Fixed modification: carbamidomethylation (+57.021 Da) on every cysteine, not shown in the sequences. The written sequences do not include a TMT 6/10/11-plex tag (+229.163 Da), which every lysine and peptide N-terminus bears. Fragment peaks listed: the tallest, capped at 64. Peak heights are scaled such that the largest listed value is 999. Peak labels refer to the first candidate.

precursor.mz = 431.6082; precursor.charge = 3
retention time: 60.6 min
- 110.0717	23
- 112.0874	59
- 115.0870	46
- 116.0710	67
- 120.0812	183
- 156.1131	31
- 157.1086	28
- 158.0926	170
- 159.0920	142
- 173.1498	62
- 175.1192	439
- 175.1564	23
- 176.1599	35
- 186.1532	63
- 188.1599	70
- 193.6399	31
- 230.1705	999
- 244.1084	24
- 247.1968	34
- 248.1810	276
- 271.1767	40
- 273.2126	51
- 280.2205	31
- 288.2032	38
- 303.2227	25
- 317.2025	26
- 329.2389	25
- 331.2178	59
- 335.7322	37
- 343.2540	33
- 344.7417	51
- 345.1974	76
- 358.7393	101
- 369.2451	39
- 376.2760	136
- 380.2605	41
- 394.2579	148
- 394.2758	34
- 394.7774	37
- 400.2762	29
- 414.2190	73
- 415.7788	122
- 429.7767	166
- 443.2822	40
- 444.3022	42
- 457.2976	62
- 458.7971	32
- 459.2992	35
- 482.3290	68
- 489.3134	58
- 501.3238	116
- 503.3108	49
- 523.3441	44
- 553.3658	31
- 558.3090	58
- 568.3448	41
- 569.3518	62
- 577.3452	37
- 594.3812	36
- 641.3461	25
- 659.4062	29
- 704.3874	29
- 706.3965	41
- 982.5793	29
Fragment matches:
- tag ion, 230.1705
- y1, 175.1192
- Imm-F, 120.0812
- y1-NH3, 158.0926
- b4(2+), 429.7767
- b3(2+), 394.2579
- b2(2+), 358.7393
- Imm-R-NH3, 112.0874
- b5(2+), 503.3108
- y2-NH3, 271.1767
- y2, 288.2032
- y5, 577.3452
- y1-H2O, 157.1086
Top candidate: KEAAFLR (very high)
Chemical formula: C54[13C]8H103N13[15N]2O14
Monoisotopic mass: 1291.8018 Da
Precursor mass error: +0.7 ppm
Intensity explained: 47%
Species: Emiliania huxleyi
Stretches of unproven order: K1-E2

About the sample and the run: Taxonomy: Emiliania huxleyi. For digestion, trypsin was used. Mass spectrometer: Q Exactive HF. Fragmentation method: HCD.